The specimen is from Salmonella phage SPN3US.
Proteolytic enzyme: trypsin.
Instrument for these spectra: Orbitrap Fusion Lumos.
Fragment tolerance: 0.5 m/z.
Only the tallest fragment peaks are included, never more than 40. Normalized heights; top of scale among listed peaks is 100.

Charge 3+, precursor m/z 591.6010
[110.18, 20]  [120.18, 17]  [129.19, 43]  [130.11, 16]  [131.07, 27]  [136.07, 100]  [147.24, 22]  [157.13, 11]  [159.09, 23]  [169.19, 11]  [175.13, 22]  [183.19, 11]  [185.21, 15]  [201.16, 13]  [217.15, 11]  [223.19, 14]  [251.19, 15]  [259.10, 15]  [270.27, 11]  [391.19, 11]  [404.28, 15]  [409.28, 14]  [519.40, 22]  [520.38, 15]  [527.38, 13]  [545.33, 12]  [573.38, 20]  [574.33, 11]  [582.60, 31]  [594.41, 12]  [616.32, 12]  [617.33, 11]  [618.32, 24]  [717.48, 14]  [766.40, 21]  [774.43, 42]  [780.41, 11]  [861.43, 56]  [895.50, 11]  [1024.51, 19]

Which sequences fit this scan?
GVVEC(+57.02)AYVEGDGQYAR
Certainty: firm, 99%

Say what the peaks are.
ion	m/z
a_2	129.19
imm Y	136.07
b_2	157.13
y_1	175.13
y_3-H2O	391.19
y_3	409.28
y_4-H2O	519.40
b_5-H2O	527.38
b_5	545.33
y_5	594.41
b_6	616.32
y_7	766.40
y_8	895.50

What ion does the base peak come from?
At m/z 136.07: imm Y, corresponding to the immonium ion of tyrosine.